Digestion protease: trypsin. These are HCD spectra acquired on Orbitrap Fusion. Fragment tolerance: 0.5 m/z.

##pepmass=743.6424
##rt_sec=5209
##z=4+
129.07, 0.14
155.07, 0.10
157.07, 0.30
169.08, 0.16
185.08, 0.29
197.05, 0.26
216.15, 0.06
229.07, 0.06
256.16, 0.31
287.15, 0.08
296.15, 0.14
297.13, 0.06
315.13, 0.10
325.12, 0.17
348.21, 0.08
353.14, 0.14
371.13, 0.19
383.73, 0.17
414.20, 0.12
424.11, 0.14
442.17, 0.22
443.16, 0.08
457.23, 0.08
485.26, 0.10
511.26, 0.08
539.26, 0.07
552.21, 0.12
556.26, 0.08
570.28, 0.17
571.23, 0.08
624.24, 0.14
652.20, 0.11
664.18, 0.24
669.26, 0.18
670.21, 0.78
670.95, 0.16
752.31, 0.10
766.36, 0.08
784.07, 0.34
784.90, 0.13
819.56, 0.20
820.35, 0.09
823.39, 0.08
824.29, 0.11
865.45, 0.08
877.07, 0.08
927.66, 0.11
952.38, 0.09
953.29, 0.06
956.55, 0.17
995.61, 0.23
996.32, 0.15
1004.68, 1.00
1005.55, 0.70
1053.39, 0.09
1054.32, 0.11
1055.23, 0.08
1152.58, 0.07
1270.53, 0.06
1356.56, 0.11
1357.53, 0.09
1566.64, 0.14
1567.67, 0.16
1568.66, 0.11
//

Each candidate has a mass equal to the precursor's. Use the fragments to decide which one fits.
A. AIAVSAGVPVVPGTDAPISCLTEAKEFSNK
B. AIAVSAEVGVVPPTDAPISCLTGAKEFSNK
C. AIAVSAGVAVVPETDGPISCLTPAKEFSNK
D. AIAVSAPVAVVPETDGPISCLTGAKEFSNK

A
How many b and y ions match? 25 for A, 10 for B, 13 for C and 10 for D.

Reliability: 0.98
Annotated peaks:
  129.07 y1-H2O
  157.07 a2
  185.08 b2
  256.16 b3
  348.21 y3
  383.73 b9^2
  414.20 a5
  442.17 b5
  443.16 b5 13C
  485.26 a6
  552.21 b7-H2O
  570.28 b7
  571.23 b7 13C
  624.24 y5
  669.26 b8
  670.21 y19^3
  752.31 y6
  766.36 b9
  784.07 y14^2
  819.56 y15^2
  823.39 y7
  865.45 b10
  877.07 y16^2
  927.66 y17^2
  952.38 y8
  953.29 y8 13C
  995.61 y19-H2O^2
  1004.68 y19^2
  1053.39 y9
  1054.32 y20^2
  1152.58 y22^2
  1356.56 y12
  1357.53 y12 13C
  1566.64 y14
  1567.67 y14 13C